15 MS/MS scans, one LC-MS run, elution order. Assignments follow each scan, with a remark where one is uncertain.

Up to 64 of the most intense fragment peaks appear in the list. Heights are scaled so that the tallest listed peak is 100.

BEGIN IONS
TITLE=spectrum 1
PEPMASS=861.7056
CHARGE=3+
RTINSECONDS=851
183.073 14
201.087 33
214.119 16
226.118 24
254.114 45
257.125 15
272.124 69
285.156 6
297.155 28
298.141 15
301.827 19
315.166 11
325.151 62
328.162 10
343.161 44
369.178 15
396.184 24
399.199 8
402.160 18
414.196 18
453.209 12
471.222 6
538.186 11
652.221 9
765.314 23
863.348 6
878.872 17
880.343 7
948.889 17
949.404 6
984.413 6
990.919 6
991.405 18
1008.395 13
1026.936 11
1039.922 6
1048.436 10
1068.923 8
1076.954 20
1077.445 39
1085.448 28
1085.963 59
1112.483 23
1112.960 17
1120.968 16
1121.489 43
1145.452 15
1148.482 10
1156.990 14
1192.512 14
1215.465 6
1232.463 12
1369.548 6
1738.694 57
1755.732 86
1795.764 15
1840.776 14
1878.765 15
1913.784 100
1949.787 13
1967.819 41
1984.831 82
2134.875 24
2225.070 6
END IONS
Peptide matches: {"EAAAAGQAGTPTTSHSHQDINGGPDGN + a sodium ion in place of a proton (+21.982 Da) (site open)": "90%"}
Assignments:
538.19	y_6
652.22	y_7
765.31	y_8
880.34	y_9
1008.40	y_10
1145.45	y_11
1369.55	y_13
1755.73	y_17
1913.78	y_19
1984.83	y_20
1085.45	y_22++
1120.97	y_23++
201.09	b_2
272.12	b_3
343.16	b_4
414.20	b_5
471.22	b_6
1215.47	y_12-NH3
1738.69	y_17-NH3
948.89	y_19-NH3++
1967.82	y_20-NH3
984.41	y_20-NH3++
1048.44	y_21-NH3++
1076.95	y_22-NH3++
1112.48	y_23-NH3++
183.07	b_2-H2O
254.11	b_3-H2O
325.15	b_4-H2O
396.18	b_5-H2O
453.21	b_6-H2O
315.17	a_4
214.12	int AAA
257.13	int AGQ
285.16	int ING
328.16	int AAGQ

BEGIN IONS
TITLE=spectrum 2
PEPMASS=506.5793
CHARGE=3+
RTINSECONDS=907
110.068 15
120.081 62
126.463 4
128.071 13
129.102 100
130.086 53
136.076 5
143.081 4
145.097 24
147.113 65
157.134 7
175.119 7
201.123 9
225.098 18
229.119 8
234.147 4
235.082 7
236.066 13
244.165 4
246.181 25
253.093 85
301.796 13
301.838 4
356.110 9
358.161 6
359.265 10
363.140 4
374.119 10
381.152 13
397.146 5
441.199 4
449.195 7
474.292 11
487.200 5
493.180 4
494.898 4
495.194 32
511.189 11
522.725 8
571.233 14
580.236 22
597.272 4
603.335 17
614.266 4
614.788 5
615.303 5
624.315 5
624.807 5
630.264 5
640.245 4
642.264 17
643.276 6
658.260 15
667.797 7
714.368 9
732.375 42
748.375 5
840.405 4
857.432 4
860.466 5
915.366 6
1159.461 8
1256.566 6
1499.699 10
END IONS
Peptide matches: no confident match

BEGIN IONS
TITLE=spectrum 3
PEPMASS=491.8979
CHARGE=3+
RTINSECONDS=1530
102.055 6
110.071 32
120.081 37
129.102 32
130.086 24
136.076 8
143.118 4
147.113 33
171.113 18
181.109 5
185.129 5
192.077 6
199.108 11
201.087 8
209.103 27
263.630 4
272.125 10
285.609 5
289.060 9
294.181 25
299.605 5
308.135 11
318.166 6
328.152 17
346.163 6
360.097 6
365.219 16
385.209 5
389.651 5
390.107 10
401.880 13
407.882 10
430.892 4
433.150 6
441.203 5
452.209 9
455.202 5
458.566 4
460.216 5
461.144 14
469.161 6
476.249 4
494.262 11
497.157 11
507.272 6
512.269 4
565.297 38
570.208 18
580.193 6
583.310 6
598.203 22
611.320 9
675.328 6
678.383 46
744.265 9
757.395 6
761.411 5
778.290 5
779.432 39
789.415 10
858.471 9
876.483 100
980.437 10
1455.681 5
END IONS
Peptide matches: {"TC[Trioxidation]HAHPTLAEAFK": "90%"}
Assignments:
147.11	y_1
294.18	y_2
365.22	y_3
494.26	y_4
565.30	y_5
678.38	y_6
779.43	y_7
876.48	y_8
507.27	y_9++
611.32	y_11++
407.88	y_11+++
390.11	b_3
461.14	b_4
598.20	b_5
299.61	b_5++
455.20	b_8++
980.44	b_9
129.10	y_1-H2O
130.09	y_1-NH3
476.25	y_4-H2O
761.41	y_7-H2O
858.47	y_8-H2O
580.19	b_5-H2O
778.29	b_7-H2O
389.65	b_7-H2O++
433.15	a_4
570.21	a_5
171.11	int PT-CO
181.11	int HA-CO
185.13	int LA
199.11	int PT
201.09	int AE
209.10	int HA
272.13	int AEA
289.06	int C[Trioxidation]H
346.16	int HAH
360.10	int C[Trioxidation]HA
385.21	int LAEA
497.16	int C[Trioxidation]HAH
512.27	int PTLAE
583.31	int PTLAEA
102.06	immonium E
110.07	immonium H
120.08	immonium F

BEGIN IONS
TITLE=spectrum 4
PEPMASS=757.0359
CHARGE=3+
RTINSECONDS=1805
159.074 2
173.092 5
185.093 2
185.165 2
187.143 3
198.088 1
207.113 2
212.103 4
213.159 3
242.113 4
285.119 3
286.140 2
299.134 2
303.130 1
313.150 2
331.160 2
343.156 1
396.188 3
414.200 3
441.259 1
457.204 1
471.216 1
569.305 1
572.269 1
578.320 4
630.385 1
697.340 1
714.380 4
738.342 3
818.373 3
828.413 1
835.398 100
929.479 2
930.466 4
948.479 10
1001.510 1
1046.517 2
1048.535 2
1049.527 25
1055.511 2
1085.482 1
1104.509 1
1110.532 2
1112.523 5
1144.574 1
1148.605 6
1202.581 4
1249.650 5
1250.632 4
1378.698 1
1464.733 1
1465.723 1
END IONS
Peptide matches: {"ATGTTGTGSASQTVTIPC[Carbamidomethyl]HH[Oxidation]IR": "65%", "ATGTTGTGSASQTVTIPC[Carbamidomethyl]H[Oxidation]HIR": "5%", "something else": "30%"}
Assignments, assuming the first:
441.26	y_3
578.32	y_4
738.34	y_5
835.40	y_6
948.48	y_7
1049.53	y_8
1148.61	y_9
1249.65	y_10
1464.73	y_12
173.09	b_2
331.16	b_4
818.37	y_6-NH3
212.10	b_3-H2O
313.15	b_4-H2O
414.20	b_5-H2O
471.22	b_6-H2O
572.27	b_7-H2O
1202.58	b_14-H2O
303.13	int GTGS

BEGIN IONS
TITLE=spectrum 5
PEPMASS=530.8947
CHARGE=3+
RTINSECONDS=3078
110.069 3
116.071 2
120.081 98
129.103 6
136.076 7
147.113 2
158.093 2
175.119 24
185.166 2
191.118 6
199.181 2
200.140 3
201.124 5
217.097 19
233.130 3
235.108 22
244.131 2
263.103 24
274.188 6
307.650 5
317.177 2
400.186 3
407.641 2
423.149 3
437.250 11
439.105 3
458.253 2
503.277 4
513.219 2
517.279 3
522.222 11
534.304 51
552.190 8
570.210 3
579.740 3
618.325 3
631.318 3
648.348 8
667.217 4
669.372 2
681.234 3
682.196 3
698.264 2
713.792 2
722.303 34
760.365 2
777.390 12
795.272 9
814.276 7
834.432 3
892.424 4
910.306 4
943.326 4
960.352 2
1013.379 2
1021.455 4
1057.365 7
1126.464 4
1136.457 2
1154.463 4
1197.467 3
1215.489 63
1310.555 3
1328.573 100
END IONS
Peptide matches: {"FDIGDEDENPYVR with a sodium ion in place of a proton (+21.982 Da); the site is not settled": "90%"}
Assignments:
175.12	y_1
274.19	y_2
437.25	y_3
534.30	y_4
648.35	y_5
777.39	y_6
892.42	y_7
1021.46	y_8
579.74	y_9++
1215.49	y_10
1328.57	y_11
722.30	y_12++
263.10	b_2
943.33	b_8
1057.37	b_9
158.09	y_1-NH3
517.28	y_4-NH3
631.32	y_5-NH3
760.37	y_6-NH3
1197.47	y_10-H2O
1310.56	y_11-H2O
713.79	y_12-NH3++
235.11	a_2
423.15	int DIGD[Cation:Na]
439.11	int GD[Cation:Na]ED
120.08	immonium F
136.08	immonium Y

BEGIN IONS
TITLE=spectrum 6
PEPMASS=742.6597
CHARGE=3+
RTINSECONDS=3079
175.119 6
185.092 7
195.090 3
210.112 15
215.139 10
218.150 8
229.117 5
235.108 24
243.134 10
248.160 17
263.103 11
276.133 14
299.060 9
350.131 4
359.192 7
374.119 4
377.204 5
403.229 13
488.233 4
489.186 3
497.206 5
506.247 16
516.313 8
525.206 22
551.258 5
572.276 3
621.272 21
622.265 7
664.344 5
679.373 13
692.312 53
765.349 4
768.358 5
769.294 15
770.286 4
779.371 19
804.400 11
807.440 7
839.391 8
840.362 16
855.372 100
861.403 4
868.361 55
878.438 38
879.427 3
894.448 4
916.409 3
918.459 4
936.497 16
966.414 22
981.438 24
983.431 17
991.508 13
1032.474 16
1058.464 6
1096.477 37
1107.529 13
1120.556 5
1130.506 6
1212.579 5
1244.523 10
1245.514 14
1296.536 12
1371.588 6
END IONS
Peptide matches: {"N[Deamidated]GNTHPM[Oxidation]VIDFQYADEETK": "90%", "NGN[Deamidated]THPM[Oxidation]VIDFQYADEETK": "5%"}
Assignments, assuming the first:
248.16	y_2
377.20	y_3
506.25	y_4
621.27	y_5
692.31	y_6
855.37	y_7
983.43	y_8
1130.51	y_9
1245.51	y_10
525.21	b_5
263.10	b_5++
622.27	b_6
769.29	b_7
868.36	b_8
981.44	b_9
1096.48	b_10
1371.59	b_12
359.19	y_3-H2O
488.23	y_4-H2O
966.41	y_8-NH3
1032.47	b_10-CH4SO
840.36	a_8
229.12	int ID
235.11	int YA
276.13	int FQ
350.13	int YAD
374.12	int DEE
572.28	int PM[Oxidation]VID

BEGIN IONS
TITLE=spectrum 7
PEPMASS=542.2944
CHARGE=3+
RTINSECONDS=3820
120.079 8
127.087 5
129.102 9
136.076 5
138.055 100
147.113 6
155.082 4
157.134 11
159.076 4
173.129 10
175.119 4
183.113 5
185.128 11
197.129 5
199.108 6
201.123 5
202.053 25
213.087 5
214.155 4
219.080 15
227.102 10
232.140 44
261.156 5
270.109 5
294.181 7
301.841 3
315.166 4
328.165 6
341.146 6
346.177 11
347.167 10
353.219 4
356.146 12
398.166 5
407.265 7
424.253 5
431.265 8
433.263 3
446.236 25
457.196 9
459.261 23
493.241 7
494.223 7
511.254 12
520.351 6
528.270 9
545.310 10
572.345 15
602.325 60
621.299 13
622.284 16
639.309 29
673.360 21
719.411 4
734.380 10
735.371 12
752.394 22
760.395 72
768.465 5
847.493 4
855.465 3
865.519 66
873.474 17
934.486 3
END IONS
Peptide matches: {"QLGPN[Deamidated]QILSAGVVDGR": "90%", "Q[Deamidated]LGPNQILSAGVVDGR": "5%"}
Assignments, assuming the first:
175.12	y_1
232.14	y_2
347.17	y_3
446.24	y_4
545.31	y_5
602.33	y_6
673.36	y_7
760.40	y_8
873.47	y_9
511.25	b_5
639.31	b_6
752.39	b_7
855.47	y_9-H2O
493.24	b_5-H2O
494.22	b_5-NH3
621.30	b_6-H2O
622.28	b_6-NH3
734.38	b_7-H2O
735.37	b_7-NH3
214.16	a_2
127.09	int GP-CO
155.08	int GP
159.08	int SA
173.13	int LS-CO
183.11	int LS-H2O
201.12	int LS
213.09	int PN[Deamidated]
270.11	int GPN[Deamidated]
315.17	int SAGV
341.15	int PN[Deamidated]Q
398.17	int GPN[Deamidated]Q

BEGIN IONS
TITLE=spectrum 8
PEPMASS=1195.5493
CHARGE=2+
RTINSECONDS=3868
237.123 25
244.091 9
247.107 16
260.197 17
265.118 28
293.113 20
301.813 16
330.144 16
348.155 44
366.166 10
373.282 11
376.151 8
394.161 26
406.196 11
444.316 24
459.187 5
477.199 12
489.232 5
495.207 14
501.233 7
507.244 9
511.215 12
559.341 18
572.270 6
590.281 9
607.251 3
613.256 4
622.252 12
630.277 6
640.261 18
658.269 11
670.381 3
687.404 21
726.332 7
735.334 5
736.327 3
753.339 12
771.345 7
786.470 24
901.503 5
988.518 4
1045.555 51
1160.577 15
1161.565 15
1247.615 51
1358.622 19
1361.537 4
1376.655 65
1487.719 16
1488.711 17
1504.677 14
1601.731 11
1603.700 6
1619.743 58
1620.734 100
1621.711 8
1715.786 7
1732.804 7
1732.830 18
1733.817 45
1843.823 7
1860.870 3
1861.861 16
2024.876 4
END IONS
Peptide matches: {"YTTYELN[Deamidated]QESDGSDVQDALLK": "90%", "YTTYELNQ[Deamidated]ESDGSDVQDALLK": "10%"}
Assignments, assuming the first:
260.20	y_2
373.28	y_3
444.32	y_4
559.34	y_5
687.40	y_6
786.47	y_7
901.50	y_8
988.52	y_9
1045.56	y_10
1160.58	y_11
1247.62	y_12
1376.66	y_13
1619.74	y_15
1732.83	y_16
1861.86	y_17
265.12	b_2
366.17	b_3
658.27	b_5
771.35	b_6
670.38	y_6-NH3
572.27	y_11-NH3++
1358.62	y_13-H2O
1601.73	y_15-H2O
1715.79	y_16-NH3
247.11	b_2-H2O
348.16	b_3-H2O
511.22	b_4-H2O
640.26	b_5-H2O
753.34	b_6-H2O
237.12	a_2
630.28	a_5
244.09	int N[Deamidated]Q
293.11	int YE
376.15	int TYE-H2O
394.16	int TYE
406.20	int YEL
495.21	int TTYE
507.24	int TYEL
1620.73	y_15 iso1

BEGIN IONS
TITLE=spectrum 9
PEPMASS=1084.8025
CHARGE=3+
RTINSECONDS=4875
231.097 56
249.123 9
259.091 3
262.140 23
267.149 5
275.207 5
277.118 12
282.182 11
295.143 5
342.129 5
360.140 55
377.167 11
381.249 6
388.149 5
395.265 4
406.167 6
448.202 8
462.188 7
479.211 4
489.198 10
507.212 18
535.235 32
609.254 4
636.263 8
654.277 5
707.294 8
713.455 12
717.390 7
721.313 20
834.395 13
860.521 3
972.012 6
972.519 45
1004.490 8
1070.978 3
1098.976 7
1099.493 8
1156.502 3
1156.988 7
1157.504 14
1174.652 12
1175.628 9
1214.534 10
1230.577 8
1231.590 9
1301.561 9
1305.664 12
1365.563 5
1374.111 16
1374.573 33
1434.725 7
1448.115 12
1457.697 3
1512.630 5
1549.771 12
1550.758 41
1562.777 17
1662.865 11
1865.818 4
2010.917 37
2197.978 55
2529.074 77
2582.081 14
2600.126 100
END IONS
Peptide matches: {"TEEFFATDDGEGAW[Dioxidation]DYRPEGILWSADDK": "85%", "something else": "15%"}
Assignments:
262.14	y_2
377.17	y_3
448.20	y_4
535.24	y_5
721.31	y_6
834.40	y_7
1004.49	y_9
1549.77	y_13
2010.92	y_17
1098.98	y_19++
1156.50	y_20++
231.10	b_2
360.14	b_3
507.21	b_4
654.28	b_5
1865.82	y_15-NH3
2582.08	y_23-NH3
342.13	b_3-H2O
489.20	b_4-H2O
636.26	b_5-H2O
707.29	b_6-H2O
479.21	a_4

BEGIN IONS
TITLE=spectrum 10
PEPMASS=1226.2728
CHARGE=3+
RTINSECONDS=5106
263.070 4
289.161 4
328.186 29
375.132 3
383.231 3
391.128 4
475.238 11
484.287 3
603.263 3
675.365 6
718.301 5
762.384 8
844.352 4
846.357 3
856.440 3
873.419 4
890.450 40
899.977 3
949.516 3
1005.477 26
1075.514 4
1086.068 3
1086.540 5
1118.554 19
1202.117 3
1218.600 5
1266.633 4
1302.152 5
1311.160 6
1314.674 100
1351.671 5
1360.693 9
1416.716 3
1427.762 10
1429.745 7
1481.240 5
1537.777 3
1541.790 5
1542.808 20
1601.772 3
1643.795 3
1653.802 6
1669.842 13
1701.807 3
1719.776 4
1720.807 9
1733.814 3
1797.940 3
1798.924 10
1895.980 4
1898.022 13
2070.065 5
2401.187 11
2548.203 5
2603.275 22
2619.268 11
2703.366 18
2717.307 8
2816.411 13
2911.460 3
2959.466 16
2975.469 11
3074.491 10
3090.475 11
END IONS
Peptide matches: {"VLDM[Oxidation]QDGSIVAMTETGDVKQN[Deamidated]LPVIDQSSLWNR": "80%", "VLDM[Oxidation]QDGSIVAMTETGDVKQ[Deamidated]NLPVIDQSSLWNR": "20%"}
Assignments, assuming the first:
289.16	y_2
475.24	y_3
675.37	y_5
762.38	y_6
890.45	y_7
1005.48	y_8
1118.55	y_9
1314.67	y_11
1427.76	y_12
1542.81	y_13
1798.92	y_15
899.98	y_15++
1898.02	y_16
949.52	y_16++
2070.07	y_18
1086.07	y_19++
2401.19	y_21
1266.63	y_22++
2603.28	y_23
1302.15	y_23++
1351.67	y_24++
2959.47	y_27
3074.49	y_28
1537.78	y_28++
328.19	b_3
718.30	b_6
1601.77	b_30++
873.42	y_7-NH3
1653.80	y_14-NH3
844.35	b_8-H2O
263.07	int DM[Oxidation]
391.13	int DM[Oxidation]Q

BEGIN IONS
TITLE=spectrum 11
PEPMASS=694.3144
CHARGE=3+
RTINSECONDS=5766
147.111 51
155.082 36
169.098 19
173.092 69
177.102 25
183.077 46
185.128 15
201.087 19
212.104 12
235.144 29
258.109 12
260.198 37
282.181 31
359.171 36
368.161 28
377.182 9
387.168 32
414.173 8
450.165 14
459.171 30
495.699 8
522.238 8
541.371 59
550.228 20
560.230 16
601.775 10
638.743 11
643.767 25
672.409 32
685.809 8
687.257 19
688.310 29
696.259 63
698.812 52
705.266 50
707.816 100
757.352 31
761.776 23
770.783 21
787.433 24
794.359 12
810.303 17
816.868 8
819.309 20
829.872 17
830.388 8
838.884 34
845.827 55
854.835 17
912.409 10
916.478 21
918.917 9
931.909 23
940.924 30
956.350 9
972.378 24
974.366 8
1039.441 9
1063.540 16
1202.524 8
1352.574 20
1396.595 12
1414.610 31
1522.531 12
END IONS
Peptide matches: none found

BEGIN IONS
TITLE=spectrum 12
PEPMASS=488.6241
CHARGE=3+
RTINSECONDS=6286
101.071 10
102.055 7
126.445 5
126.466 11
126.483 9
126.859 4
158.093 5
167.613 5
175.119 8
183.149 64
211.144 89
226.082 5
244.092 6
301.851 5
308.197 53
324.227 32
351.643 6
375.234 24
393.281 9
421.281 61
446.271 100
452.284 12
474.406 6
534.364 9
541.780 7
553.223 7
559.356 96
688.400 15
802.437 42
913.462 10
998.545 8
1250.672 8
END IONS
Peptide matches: {"[Delta:H(2)C(2)]-IAPILQNELASLR": "90%"}
Assignments:
175.12	y_1
375.23	y_3
446.27	y_4
559.36	y_5
688.40	y_6
802.44	y_7
211.14	b_2
308.20	b_3
421.28	b_4
534.36	b_5
158.09	y_1-NH3
183.15	a_2
226.08	int NE-H2O
244.09	int NE
324.23	int PIL
452.28	int PILQ
101.07	immonium Q
102.06	immonium E

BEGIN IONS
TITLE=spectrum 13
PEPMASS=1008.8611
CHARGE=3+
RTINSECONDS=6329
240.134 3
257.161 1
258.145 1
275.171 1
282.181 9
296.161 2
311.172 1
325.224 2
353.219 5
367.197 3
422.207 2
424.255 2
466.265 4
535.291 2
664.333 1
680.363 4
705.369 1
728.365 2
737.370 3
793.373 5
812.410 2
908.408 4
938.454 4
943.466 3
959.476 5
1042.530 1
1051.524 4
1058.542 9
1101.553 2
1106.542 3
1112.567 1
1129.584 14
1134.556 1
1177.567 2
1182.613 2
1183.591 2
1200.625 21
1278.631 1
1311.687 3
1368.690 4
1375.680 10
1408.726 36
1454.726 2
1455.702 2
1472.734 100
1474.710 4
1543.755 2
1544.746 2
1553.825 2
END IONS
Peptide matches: {"LVGN[Deamidated]NALEFVAAPALAPPTAVVDEELM[Oxidation]QK": "45%", "LVGNN[Deamidated]ALEFVAAPALAPPTAVVDEELM[Oxidation]QK": "45%"}
Assignments, assuming the first:
275.17	y_2
422.21	y_3
535.29	y_4
664.33	y_5
793.37	y_6
908.41	y_7
1106.54	y_9
1177.57	y_10
1278.63	y_11
1375.68	y_12
1472.73	y_13
1543.76	y_14
812.41	b_8
959.48	b_9
1058.54	b_10
1129.58	b_11
1200.63	b_12
1368.69	b_14
257.16	y_2-H2O
258.15	y_2-NH3
1408.73	y_13-CH4SO
1454.73	y_13-H2O
1455.70	y_13-NH3
728.37	y_13-NH3++
1311.69	y_25-H2O++
367.20	b_4-H2O
1112.57	b_11-NH3
1182.61	b_12-H2O
1183.59	b_12-NH3
240.13	int AAP
282.18	int PAL
296.16	int PPT
311.17	int AAPA
353.22	int APAL
466.27	int PPTAV
1544.75	y_14 iso1

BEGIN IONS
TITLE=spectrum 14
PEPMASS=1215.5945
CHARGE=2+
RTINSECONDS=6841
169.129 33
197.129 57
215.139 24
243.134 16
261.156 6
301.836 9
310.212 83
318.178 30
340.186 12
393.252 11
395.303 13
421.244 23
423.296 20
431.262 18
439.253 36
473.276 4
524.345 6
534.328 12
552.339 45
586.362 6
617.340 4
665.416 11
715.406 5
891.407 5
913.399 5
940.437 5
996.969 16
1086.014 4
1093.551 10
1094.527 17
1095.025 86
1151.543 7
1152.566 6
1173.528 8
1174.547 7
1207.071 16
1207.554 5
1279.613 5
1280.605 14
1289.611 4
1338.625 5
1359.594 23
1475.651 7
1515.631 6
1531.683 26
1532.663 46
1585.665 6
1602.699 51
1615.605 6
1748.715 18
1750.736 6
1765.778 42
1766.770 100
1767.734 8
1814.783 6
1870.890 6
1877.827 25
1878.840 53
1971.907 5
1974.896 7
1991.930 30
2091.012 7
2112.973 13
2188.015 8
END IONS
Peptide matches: {"EIPVLIYAGDADFIC[Carbamidomethyl]NWLGNK with a sodium ion in place of a proton (+21.982 Da); the site is not settled": "90%"}
Assignments:
261.16	y_2
318.18	y_3
431.26	y_4
617.34	y_5
891.41	y_7
1359.59	y_11
1531.68	y_13
1602.70	y_14
1765.78	y_15
1878.84	y_16
1991.93	y_17
2091.01	y_18
2188.02	y_19
1094.53	y_19++
243.13	b_2
340.19	b_3
439.25	b_4
552.34	b_5
665.42	b_6
1279.61	b_12
2112.97	b_18
1585.67	y_14-NH3
1748.72	y_15-NH3
1974.90	y_17-NH3
1086.01	y_19-NH3++
421.24	b_4-H2O
534.33	b_5-H2O
215.14	a_2
524.35	a_5
1207.07	precursor-NH3++
197.13	int PV
310.21	int IPV
423.30	int IPVL
586.36	int PVLIY

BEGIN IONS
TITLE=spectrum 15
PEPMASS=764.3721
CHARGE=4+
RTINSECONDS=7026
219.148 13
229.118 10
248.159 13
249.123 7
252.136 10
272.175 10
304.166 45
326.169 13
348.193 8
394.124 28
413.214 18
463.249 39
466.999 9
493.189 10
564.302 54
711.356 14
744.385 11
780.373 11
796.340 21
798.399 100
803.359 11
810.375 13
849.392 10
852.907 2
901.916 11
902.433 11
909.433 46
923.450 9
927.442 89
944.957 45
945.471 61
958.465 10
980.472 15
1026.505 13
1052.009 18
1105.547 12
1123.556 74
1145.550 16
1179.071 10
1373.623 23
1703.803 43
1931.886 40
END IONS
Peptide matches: {"VGFVDYDIWAPATFVVEPVESFTSQTK with a sodium ion in place of a proton (+21.982 Da); the site is not settled": "90%"}
Assignments:
248.16	y_2
463.25	y_4
564.30	y_5
711.36	y_6
798.40	y_7
927.44	y_8
1026.51	y_9
1123.56	y_10
1373.62	y_12
944.96	y_17++
980.47	y_18++
304.17	b_3
796.34	b_7
909.43	b_8
1931.89	b_17
780.37	y_7-H2O
1105.55	y_10-H2O
1703.80	y_15-NH3
1179.07	y_21-NH3++
229.12	int DI
249.12	int TF
326.17	int PVE
348.19	int TFV
394.12	int DYD
493.19	int VDYD

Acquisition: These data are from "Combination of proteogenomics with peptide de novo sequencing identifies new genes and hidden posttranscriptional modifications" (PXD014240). This sample is of Sordaria macrospora origin. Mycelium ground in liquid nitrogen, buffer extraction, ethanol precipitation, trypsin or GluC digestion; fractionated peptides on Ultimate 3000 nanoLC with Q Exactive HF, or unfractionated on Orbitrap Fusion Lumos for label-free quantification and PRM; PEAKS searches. Enzymatic digestion was performed using trypsin.